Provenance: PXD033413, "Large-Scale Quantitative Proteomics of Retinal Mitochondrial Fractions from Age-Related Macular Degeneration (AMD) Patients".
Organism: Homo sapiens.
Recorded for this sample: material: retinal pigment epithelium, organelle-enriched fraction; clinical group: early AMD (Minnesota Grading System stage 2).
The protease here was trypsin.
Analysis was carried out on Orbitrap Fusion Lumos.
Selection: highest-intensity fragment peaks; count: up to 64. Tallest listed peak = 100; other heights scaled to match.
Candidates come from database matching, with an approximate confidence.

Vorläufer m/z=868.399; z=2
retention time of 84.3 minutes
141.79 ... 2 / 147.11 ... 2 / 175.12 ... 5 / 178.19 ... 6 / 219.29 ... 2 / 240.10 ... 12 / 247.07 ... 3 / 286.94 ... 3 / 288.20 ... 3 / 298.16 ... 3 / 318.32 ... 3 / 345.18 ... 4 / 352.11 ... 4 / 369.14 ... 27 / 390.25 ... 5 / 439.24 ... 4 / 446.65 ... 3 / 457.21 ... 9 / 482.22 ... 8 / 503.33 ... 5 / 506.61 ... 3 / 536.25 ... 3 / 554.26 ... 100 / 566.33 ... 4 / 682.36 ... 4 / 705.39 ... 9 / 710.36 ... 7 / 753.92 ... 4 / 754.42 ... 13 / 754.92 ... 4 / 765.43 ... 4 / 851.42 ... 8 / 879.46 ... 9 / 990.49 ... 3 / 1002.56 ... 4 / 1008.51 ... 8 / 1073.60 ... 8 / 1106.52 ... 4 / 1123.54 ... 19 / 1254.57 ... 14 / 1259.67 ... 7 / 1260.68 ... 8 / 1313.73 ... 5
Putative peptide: (-17.03)-QQELMDENFDLSKR
Estimated confidence: very strong, 99%
Chemical formula: C73H114N20O27S
Bonds covered: 10 of 13
Protein: Calcium-binding and coiled-coil domain-containing protein 2 (CALCOCO2, Q13137)
Position in protein: 300-313
Measured neutral mass: 1734.783 Da
Annotated peaks: 175.12 y1+; 390.25 y3+; 503.33 y4+; 765.43 y6+; 879.46 y7+; 1008.51 y8+; 1123.54 y9+; 1254.57 y10+; 240.10 b2+; 369.14 b3+; 482.22 b4+; 990.49 y8-H2O+; 1106.52 y9-NH3+; 352.11 b3-NH3+